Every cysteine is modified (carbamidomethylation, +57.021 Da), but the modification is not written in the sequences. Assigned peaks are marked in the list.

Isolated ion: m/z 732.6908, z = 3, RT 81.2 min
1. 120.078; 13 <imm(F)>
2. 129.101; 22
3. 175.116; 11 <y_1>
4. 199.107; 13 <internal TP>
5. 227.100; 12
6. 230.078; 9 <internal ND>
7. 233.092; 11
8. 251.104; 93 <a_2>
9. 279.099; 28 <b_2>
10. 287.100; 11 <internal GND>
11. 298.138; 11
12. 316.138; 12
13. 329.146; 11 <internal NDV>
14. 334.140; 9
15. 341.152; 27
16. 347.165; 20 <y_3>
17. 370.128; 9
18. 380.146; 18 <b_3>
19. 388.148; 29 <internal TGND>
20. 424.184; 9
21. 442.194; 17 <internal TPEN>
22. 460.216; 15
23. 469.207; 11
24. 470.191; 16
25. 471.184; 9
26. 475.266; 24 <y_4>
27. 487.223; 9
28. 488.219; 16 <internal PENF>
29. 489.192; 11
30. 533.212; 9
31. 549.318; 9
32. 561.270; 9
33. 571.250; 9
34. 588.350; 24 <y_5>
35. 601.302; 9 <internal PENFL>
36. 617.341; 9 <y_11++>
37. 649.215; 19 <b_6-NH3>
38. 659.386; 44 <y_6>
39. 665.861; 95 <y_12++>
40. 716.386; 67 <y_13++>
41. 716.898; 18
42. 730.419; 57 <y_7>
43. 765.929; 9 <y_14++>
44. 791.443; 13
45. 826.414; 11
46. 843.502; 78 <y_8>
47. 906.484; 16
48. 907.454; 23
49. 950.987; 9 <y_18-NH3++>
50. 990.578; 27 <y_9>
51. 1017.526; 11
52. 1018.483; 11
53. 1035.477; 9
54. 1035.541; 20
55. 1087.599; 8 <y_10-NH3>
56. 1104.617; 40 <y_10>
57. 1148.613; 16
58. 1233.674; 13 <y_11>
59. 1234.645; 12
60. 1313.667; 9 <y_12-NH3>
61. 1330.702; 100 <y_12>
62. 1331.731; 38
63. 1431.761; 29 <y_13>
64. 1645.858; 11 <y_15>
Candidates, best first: {"DYTGNDVTPENFLAALKGDR": 0.99}
PTMs: none; Calculated monoisotopic mass: 2195.0495 Da; Error: +0.5 ppm; Neutral mass: 2195.051 Da; Residues the ladder does not order: D1-Y2, G4-N5, G18-D19

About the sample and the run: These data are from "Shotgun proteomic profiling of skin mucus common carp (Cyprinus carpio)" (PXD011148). Sample: Cyprinus carpio. Sample conditions: material: skin mucus; treatment: Ichthyophthirius multifiliis exposure by cohabitation; time: 1 day post-exposure; group: exposed 1 day. The sample was digested using trypsin. The mass spectrometer used for acquisition was TripleTOF 5600.